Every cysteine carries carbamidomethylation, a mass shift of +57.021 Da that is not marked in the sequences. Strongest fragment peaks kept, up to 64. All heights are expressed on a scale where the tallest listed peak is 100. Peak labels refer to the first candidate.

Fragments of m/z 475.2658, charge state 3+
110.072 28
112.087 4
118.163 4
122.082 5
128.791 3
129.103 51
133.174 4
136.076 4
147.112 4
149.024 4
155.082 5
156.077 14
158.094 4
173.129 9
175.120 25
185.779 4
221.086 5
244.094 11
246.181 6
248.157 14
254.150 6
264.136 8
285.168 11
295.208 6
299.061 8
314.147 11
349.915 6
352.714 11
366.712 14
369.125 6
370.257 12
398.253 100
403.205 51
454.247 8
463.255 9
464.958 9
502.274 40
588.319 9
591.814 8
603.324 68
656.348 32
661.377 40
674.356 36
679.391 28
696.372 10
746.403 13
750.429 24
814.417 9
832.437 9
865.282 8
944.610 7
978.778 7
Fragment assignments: y_1 +R = 175.120, y_3 +NN = 403.205, y_4 +V = 502.274, y_5 +T = 603.324, y_6 +A = 674.356, y_8 +SA = 832.437, b_2 +RQ = 285.168, b_3 +L = 398.253, b_4(2+) +P = 248.157, b_6 +PS = 679.391, b_7 +A = 750.429, y_1-NH3 = 158.094, y_6-H2O = 656.348, y_8-H2O = 814.417, b_6-H2O = 661.377, b_7-H2O(2+) = 366.712, a_3 = 370.257, imm R-NH3 = 112.087
Rank 1: RQLPPSAATVNNR (99%)
Mods: none; Formula: C59H102N22O19; Theoretical neutral mass: 1422.7692 Da; Mass error: +4.5 ppm; Explained intensity: 63%; Protein's organism: Homo sapiens; Neutral mass: 1422.776 Da

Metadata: Source species: Homo sapiens. The fragments were produced by HCD.